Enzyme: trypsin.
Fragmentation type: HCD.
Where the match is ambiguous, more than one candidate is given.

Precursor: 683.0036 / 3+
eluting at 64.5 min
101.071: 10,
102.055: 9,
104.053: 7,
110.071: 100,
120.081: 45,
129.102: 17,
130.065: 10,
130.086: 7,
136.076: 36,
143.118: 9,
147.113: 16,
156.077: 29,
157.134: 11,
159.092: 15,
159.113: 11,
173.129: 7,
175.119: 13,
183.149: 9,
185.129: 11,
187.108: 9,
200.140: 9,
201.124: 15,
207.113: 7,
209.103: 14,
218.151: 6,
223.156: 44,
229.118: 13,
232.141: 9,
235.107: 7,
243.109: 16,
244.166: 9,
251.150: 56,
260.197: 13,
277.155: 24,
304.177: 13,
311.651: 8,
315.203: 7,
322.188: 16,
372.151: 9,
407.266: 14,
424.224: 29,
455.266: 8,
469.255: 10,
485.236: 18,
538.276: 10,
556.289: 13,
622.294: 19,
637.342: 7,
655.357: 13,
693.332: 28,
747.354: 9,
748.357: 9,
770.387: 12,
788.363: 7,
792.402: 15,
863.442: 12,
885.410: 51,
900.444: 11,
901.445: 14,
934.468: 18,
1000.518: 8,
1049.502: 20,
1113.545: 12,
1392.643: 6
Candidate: HLAFSVDDIDAAVAHLESH (confidence 99%)
Elemental formula: C90H135N25O30
Theoretical neutral mass: 2045.9807 Da
Mass error: +4.1 ppm
Explained intensity: 66%
Cleavages seen: 17 of 18
Measured neutral mass: 2045.989 Da
Termini: one end was not made by the enzyme
Order not shown by the fragments: H1-L2
Fragment annotation: y1 +H (156.077) | y2 +S (243.109) | y3 +E (372.151) | y4 +L (485.236) | y5 +H (622.294) | y5++ (311.651) | y6 +A (693.332) | y7 +V (792.402) | y8 +A (863.442) | y9 +A (934.468) | y10 +D (1049.502) | y13 +DDI (1392.643) | b2 +HL (251.150) | b3 +A (322.188) | b4 +F (469.255) | b5 +S (556.289) | b6 +V (655.357) | b7 +D (770.387) | b8 +D (885.410) | b3-H2O (304.177) | b5-H2O (538.276) | b6-H2O (637.342) | a2 (223.156) | internal LA-CO (157.134) | internal SV-CO (159.113) | internal LA (185.129) | internal SV (187.108) | internal DI-CO (201.124) | internal FS-CO (207.113) | internal AH (209.103) | internal DI (229.118) | internal FS (235.107) | imm(E) (102.055) | imm(H) (110.071) | imm(F) (120.081)